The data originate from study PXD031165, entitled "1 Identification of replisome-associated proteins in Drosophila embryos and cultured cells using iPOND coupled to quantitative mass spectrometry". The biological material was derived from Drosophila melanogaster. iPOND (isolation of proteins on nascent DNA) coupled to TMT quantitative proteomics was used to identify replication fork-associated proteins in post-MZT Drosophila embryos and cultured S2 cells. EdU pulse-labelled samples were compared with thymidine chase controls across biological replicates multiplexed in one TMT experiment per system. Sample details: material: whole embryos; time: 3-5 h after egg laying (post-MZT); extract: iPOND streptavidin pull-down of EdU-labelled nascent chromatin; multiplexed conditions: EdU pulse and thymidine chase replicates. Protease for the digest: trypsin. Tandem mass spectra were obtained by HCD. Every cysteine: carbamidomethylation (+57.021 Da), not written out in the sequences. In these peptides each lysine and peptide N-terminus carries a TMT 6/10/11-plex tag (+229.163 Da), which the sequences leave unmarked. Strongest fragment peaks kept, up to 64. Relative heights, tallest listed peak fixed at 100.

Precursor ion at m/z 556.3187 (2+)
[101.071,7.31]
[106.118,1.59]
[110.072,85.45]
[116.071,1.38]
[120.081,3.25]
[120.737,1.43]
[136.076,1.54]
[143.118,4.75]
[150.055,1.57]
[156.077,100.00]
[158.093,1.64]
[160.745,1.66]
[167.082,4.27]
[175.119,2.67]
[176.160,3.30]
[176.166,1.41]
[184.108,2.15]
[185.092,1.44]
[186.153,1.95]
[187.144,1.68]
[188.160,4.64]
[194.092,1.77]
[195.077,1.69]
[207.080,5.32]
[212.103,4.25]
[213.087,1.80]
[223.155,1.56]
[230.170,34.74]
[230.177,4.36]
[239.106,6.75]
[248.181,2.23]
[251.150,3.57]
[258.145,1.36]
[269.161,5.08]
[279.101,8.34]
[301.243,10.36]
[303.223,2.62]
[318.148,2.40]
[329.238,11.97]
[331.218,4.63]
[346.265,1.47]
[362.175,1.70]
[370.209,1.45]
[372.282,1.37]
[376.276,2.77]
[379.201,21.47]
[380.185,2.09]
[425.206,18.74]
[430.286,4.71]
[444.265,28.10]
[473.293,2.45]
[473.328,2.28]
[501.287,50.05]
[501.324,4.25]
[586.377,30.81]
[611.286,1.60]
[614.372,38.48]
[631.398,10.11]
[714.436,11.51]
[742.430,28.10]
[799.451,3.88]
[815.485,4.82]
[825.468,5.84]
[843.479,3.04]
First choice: VDGLQTLH (very high, 99%)
Modifications: only the fixed ones | Molecular formula: C46[13C]4H83N12[15N]O15 | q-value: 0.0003 | Protein: Protein DEK (Dek, Q8T0D3) | Location: 242-249 | Order not fixed by the main ion series: none
Fragment assignments: 156.08: y1, 110.07: imm H, 501.29: b3, 614.37: b4, 230.17: cleaved tag, 586.38: a4, 444.27: b2, 742.43: b5, 329.24: b1, 714.44: a5, 301.24: a1, 101.07: imm Q, 825.47: b6-18, 269.16: y2, 815.49: a6, 251.15: y2-18, 843.48: b6, 473.29: a3, 370.21: y3